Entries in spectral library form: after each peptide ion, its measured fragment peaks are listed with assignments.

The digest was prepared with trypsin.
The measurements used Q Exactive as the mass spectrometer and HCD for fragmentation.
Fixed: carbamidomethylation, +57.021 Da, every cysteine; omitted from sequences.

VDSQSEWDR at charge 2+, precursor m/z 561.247
(101.072,10) (imm. Q)
(102.056,18) (imm. E)
(105.067,9)
(110.072,18)
(112.040,6)
(115.087,17)
(129.103,32)
(130.087,13)
(133.043,7)
(133.061,7)
(136.076,73)
(141.066,7)
(143.118,12)
(147.113,25)
(158.093,7) (y_1-NH3)
(159.092,9) (imm. W)
(169.097,21)
(175.119,50) (y_1)
(181.061,6)
(185.092,6)
(187.108,38) (a_2)
(198.088,15)
(199.071,8)
(201.124,8)
(204.080,22)
(207.113,83)
(215.049,24)
(215.103,47) (b_2)
(216.098,19)
(217.082,10)
(221.103,7)
(226.082,7)
(226.119,6)
(232.076,32)
(234.145,11)
(235.108,26)
(245.097,10)
(253.166,6)
(258.145,8)
(262.151,26)
(265.119,6)
(274.187,48)
(276.102,6)
(276.157,8)
(283.103,6)
(289.098,6)
(290.146,10) (y_2)
(293.114,7)
(301.155,10)
(301.506,6)
(302.135,6) (b_3)
(312.157,5)
(313.118,6)
(330.166,5)
(333.087,20)
(345.225,7)
(378.142,11)
(391.195,7)
(404.123,16)
(418.176,7)
(445.198,10) (y_7-H2O++)
(445.691,7) (y_7-NH3++)
(446.213,14)
(456.217,9)
(462.234,17)
(469.242,8)
(476.227,25) (y_3)
(486.268,29)
(489.213,7)
(517.213,7)
(533.270,43)
(536.211,7)
(552.241,6) (prec-H2O++)
(552.753,8)
(604.307,60)
(605.272,25) (y_4)
(615.312,7)
(637.266,7)
(663.602,5)
(674.324,8)
(692.300,92) (y_5)
(702.340,10)
(717.390,35)
(720.355,8)
(745.372,7)
(748.292,7)
(759.364,62)
(803.332,13) (y_6-NH3)
(814.396,5)
(820.358,20) (y_6)
(832.417,20)
(870.400,14)
(877.372,12)
(878.397,6)
(888.405,66)
(889.438,100)
(907.391,81) (y_7)
(1004.400,9) (y_8-H2O)
(1005.394,10) (y_8-NH3)
(1022.418,59) (y_8)
Estimated confidence: 99%